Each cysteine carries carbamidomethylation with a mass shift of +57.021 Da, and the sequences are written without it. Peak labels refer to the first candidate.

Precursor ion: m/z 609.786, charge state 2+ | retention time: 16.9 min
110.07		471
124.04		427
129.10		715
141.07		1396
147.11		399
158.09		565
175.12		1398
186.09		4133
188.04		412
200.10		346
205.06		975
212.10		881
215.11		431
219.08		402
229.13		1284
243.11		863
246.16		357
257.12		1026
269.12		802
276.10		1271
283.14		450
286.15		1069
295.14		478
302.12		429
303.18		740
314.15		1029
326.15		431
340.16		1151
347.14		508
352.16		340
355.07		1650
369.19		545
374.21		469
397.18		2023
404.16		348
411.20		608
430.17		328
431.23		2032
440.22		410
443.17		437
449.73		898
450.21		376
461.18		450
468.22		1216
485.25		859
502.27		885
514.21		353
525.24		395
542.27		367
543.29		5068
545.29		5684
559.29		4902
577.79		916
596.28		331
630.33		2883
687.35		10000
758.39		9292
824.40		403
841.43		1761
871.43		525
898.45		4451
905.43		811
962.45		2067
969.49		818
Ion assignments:
- 175.12: y1
- 246.16: y2
- 303.18: y3
- 374.21: y4
- 431.23: y5
- 502.27: y6
- 559.29: y7
- 630.33: y8
- 687.35: y9
- 758.39: y10
- 905.43: y11
- 962.45: y12
- 186.09: b3
- 257.12: b4
- 314.15: b5
- 461.18: b6
- 229.13: y2-NH3
- 286.15: y3-NH3
- 485.25: y6-NH3
- 542.27: y7-NH3
- 841.43: y11-CH4SO
- 898.45: y12-CH4SO
- 969.49: y13-CH4SO
- 397.18: b6-CH4SO
- 443.17: b6-H2O
- 468.22: b7-CH4SO
- 514.21: b7-H2O
- 525.24: b8-CH4SO
- 596.28: b9-CH4SO
- 158.09: a3
- 577.79: precursor-CH4SO^2+
- 200.10: internal GAA
- 205.06: internal GM[Oxidation]
- 219.08: internal M[Oxidation]A
- 276.10: internal AGM[Oxidation]
- 347.14: internal AAGM[Oxidation]
Suggested sequence: GGAAGM[Oxidation]AGAGAGAGAR
Est. probability: 99%
Close rivals: -
Formula: C46H79N19O18S | Share of listed intensity explained: 70% | Bond coverage: 13 of 15 | Protein's organism: Homo sapiens | Precursor neutral mass: 1217.557 Da | Order not fixed by the main ion series: G1-A3

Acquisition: Sample: Homo sapiens. Digested with trypsin. How were the ions fragmented? By HCD.